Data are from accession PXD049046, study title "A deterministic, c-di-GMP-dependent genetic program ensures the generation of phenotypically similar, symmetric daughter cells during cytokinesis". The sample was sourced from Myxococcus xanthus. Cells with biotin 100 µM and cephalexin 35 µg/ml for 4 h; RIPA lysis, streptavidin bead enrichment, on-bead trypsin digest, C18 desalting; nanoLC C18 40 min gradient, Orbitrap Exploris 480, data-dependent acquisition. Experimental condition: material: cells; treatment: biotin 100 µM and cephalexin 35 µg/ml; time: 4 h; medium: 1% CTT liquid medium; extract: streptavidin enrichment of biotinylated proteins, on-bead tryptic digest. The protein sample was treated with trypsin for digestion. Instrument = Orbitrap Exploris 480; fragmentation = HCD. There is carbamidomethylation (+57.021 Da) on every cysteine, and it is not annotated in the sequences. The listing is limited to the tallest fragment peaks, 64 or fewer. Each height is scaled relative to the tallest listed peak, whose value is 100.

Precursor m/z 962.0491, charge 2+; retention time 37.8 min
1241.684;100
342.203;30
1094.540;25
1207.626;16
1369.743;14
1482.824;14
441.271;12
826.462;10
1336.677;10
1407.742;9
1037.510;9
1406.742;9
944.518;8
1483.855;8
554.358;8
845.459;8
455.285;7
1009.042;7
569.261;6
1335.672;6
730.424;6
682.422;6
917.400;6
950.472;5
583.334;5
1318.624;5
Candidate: VELVLQPSIVDAALSNVR
Chance of being right: 0.90
PTMs: none | Chemical formula: C85H147N23O27 | Precursor mass error: -0.0 ppm | Bond coverage: 7 of 17 | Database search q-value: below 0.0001 | Residues the ladder does not order: V1-L3, P7-I9, A12-R18
Fragment ions: {"342.203": "b3", "441.271": "b4", "455.285": "int ELVL", "554.358": "b5", "682.422": "b6", "730.424": "y7", "845.459": "y8", "944.518": "y9", "1241.684": "y12", "1369.743": "y13", "1482.824": "y14"}